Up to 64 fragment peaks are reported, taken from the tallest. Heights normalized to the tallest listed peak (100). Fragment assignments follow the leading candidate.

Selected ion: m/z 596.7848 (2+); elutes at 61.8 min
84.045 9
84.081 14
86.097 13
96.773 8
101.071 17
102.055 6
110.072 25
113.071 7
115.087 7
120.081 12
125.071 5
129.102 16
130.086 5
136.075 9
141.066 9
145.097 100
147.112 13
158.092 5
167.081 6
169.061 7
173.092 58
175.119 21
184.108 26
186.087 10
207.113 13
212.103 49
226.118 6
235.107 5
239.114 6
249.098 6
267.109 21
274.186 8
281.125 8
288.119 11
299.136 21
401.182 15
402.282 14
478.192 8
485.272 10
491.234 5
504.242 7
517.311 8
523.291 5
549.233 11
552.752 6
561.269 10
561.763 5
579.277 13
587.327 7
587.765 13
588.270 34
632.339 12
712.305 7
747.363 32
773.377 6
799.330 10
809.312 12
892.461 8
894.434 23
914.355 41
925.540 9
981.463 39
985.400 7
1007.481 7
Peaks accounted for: 175.12 y1+ +R, 274.19 y2+ +V, 402.28 y3+ +K, 517.31 y4+ +D, 632.34 y5+ +D, 747.36 y6+ +D, 894.43 y7+ +F, 981.46 y8+ +S, 491.23 y8++, 212.10 b2+ +[+26.0157]-AN, 299.14 b3+ +S, 158.09 y1-NH3+, 281.13 b3-H2O+, 184.11 a2+, 588.27 p-NH3++, 84.08 immonium K-NH3, 120.08 immonium F
Call: [+26.0157]-ANSFDDDKVR
P(correct): 65%
Alternatives: another sequence or form, 35%

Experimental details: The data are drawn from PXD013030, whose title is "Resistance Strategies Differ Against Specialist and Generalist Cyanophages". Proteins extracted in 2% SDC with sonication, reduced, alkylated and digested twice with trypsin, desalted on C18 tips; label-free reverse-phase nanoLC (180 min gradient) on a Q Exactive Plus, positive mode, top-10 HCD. The sample: organism: Synechococcus; treatment: cyanophage infection. The proteins underwent trypsin digestion. The data were collected using HCD fragmentation.